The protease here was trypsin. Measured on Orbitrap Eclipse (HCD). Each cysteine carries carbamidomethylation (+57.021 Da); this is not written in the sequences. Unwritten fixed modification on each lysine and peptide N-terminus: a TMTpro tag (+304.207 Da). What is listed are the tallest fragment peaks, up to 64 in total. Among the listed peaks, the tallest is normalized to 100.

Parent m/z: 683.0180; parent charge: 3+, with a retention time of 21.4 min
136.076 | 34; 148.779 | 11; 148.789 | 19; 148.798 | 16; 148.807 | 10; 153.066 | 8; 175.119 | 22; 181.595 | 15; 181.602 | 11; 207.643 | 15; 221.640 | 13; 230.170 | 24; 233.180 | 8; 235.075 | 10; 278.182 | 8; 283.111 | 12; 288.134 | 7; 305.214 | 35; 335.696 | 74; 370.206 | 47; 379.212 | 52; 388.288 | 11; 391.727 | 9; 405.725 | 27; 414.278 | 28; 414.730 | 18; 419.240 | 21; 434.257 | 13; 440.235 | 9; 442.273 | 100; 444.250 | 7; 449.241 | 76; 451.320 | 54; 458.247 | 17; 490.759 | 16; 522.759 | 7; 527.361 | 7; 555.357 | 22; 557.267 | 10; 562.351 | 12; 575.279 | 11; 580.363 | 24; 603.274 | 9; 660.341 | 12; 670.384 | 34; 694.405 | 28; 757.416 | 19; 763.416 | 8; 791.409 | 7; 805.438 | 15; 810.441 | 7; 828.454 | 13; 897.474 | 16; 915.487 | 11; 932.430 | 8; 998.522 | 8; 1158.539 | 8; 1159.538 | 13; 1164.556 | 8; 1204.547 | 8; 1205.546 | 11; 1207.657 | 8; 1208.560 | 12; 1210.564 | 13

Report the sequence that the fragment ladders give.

The precursor's neutral mass is 2046.032 Da, given m/z 683.0180 and charge 3+.

Here is the y series, read from the C-terminus and starting from water plus a proton (19.018):
y1 451.320: +432.302 = K(+304.21)
y2 580.363: +129.043 = E
y3 694.405: +114.042 = N
Beyond the last y ion, up to the whole peptide (MH+): 1352.63 = an unread stretch

b-ion series, N-terminus onward, starting at 1.007 (a proton):
b1 442.273: +441.266 = H with the terminal +304.21
b2 555.357: +113.084 = L/I
b3 670.384: +115.027 = D
b4 757.416: +87.032 = S
b5 828.454: +71.038 = A
b6 915.487: +87.033 = S

b 915.487 plus y 694.405 differs from the neutral mass plus two protons by 438.15 = an unread stretch

These singly charged ions give only part of the sequence: HLDSAS{438.15}NEK. Any L could be I.

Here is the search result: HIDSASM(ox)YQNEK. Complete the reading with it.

438.15: M(ox)YQ, 438.157 by calculation
The peptide's calculated mass is 2046.034 Da.

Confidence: 99%
Fragment assignments:
| m/z | ion |
|---|---|
| 442.273 | b1 |
| 449.241 | b6-H2O++ |
| 335.696 | b3++ |
| 451.320 | y1 |
| 379.212 | b4++ |
| 370.206 | b4-H2O++ |
| 305.214 | whole tag |
| 136.076 | immonium Y |
| 670.384 | b3 |
| 694.405 | y3 |
| 414.278 | a1 |
| 405.725 | b5-H2O++ |
| 580.363 | y2 |
| 555.357 | b2 |
| 757.416 | b4 |
| 414.730 | b5++ |
| 458.247 | b6++ |
| 897.474 | b6-H2O |
| 805.438 | y4-NH3 |
| 828.454 | b5 |
| 221.640 | b1++ |
| 562.351 | y2-H2O |
| 915.487 | b6 |
| 235.075 | int SM(ox) |
| 998.522 | b7-CH4SO |
| 278.182 | b2++ |
| 810.441 | b5-H2O |
| 527.361 | a2 |
| 522.759 | b7-H2O++ |